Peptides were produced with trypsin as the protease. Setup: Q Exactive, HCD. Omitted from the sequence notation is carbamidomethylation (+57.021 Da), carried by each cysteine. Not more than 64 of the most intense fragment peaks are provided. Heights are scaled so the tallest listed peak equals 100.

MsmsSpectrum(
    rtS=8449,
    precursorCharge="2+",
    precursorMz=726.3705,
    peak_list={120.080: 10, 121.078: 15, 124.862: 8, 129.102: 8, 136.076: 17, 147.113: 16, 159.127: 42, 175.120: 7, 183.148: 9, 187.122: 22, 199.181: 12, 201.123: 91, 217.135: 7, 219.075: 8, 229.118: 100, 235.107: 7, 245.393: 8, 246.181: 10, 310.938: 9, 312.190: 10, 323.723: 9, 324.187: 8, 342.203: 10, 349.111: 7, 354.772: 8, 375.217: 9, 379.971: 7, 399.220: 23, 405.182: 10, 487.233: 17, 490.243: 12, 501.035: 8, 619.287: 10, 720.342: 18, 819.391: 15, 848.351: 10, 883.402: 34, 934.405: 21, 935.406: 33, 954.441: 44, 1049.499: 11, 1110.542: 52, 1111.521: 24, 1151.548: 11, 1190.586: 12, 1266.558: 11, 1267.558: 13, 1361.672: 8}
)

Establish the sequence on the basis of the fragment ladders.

In neutral form, the 2+ precursor at m/z 726.3705 has a mass of 1450.726 Da.

The y series goes from the C-terminus, and its starting value is water plus a proton (19.018):
y1 147.113: +128.095 = K
y2 246.181: +99.068 = V
y3 375.217: +129.036 = E
y4 490.243: +115.026 = D
y5 619.287: +129.044 = E
y6 720.342: +101.055 = T
y7 883.402: +163.060 = Y
y8 954.441: +71.039 = A
y(n) 1110.542: +156.101 = a gap consistent with R, or G + V
Last y ion to whole peptide (MH+): 341.19 = a gap, not read here

Start at 1.007 (a proton) and follow the b series from the N-terminus:
b2 229.118: +228.111 = a gap consistent with D + L/I, or E + V, or M + P
b3 342.203: +113.085 = L/I
b4 399.220: +57.017 = G

The complement of y 954.441 lies 99.08 from b 399.220: V

Reading, N- to C-terminus: {228.111}LGVAYTEDEVK (unresolved stretches are given as masses). Mass does not tell L from I, so L stands for either.

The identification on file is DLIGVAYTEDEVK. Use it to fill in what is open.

228.111: DL, 228.111 by calculation
Calculated mass 1450.719 Da; observed 1450.726 Da.

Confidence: confident
What each peak is:
y_1-H2O 129.10
imm(Y) 136.08
y_1 147.11
a_2 201.12
b_2 229.12
internal AY 235.11
y_2 246.18
b_3-H2O 324.19
b_3 342.20
y_3 375.22
b_4 399.22
y_4 490.24
y_5 619.29
y_6 720.34
y_7 883.40
y_8 954.44
y_10 1110.54